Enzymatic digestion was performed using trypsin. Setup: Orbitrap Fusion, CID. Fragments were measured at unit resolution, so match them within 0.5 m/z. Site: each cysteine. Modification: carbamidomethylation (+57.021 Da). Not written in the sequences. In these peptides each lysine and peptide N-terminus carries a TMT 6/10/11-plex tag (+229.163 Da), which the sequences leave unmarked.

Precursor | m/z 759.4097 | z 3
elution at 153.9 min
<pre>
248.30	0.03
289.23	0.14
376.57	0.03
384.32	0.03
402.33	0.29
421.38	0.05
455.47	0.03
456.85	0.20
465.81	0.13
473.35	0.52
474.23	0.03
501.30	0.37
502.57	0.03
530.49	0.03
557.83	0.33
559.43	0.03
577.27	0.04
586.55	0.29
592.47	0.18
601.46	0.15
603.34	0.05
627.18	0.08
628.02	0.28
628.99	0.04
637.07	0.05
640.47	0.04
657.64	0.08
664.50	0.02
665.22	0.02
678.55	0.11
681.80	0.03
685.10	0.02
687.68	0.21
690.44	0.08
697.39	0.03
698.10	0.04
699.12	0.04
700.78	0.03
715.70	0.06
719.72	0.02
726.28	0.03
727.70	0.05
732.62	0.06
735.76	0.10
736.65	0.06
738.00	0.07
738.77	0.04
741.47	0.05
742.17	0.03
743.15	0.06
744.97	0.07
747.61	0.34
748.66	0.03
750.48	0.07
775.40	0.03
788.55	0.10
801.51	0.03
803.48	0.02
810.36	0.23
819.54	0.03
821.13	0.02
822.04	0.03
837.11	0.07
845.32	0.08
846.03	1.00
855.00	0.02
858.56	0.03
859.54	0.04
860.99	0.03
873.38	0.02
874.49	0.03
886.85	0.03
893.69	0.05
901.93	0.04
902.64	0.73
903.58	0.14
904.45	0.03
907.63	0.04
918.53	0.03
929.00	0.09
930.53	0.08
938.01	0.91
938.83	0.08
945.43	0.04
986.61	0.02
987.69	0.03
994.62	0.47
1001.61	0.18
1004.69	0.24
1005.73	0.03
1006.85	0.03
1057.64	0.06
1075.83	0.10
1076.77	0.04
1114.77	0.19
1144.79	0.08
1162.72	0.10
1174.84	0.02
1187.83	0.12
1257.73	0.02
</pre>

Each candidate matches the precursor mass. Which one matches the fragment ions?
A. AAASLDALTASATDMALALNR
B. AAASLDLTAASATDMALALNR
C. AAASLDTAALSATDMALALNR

Chosen: C (AAASLDTAALSATDMALALNR).

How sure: high, 99%
Ions assigned: y2 289.23, y3 402.33, y4 473.35, y5 586.55, y6 657.64, y7 788.55, y8 903.58, y9 1004.69, y11 1162.72, b4 530.49, b7 859.54, b8 930.53, b8(2+) 465.81, b9 1001.61, b9(2+) 501.30, b10 1114.77, b10(2+) 557.83, b11(2+) 601.46, b13(2+) 687.68, b14(2+) 744.97, b15(2+) 810.36, b16(2+) 846.03, b17(2+) 902.64, b18(2+) 938.01, b19(2+) 994.62, y3-18 384.32, y6-17 640.47, y9-18 986.61, b11-18(2+) 592.47, b12-18(2+) 628.02, b13-18(2+) 678.55, b18-18(2+) 929.00, y4 iso1 474.23, y8 iso1 904.45, y9 iso1 1005.73